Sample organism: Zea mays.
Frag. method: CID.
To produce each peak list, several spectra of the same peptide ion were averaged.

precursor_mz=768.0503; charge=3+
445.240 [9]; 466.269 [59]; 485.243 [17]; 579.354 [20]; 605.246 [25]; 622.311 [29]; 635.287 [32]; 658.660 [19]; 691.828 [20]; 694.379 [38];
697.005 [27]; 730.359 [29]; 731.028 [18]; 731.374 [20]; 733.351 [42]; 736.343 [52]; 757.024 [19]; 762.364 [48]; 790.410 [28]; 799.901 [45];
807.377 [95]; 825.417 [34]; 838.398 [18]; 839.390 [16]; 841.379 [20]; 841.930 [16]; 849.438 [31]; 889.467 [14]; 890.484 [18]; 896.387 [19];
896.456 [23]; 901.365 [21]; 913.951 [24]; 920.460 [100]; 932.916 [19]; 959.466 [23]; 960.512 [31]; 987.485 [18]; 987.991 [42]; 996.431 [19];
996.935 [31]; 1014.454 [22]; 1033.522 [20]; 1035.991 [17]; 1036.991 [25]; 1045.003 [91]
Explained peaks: {"485.243": "y3 +FYR", "736.343": "y5 +NH", "807.377": "y6 +A", "920.460": "y7 +I", "731.374": "y12++", "799.901": "y13++ +H", "849.438": "y14++ +V", "913.951": "y15++ +E", "987.485": "y16++ +F", "658.660": "y16+++", "1045.003": "y17++ +D", "697.005": "y17+++", "605.246": "b5", "841.379": "b7 +VH", "635.287": "b11++", "691.828": "b12++ +I", "1035.991": "y17-H2O++", "762.364": "parent-NH3+++"}
Best hit: NVDFEVHTVNNIIANHFYR (confidence 0.99)
PTMs: none; Calculated mass: 2301.1291 Da; Matched intensity: 50%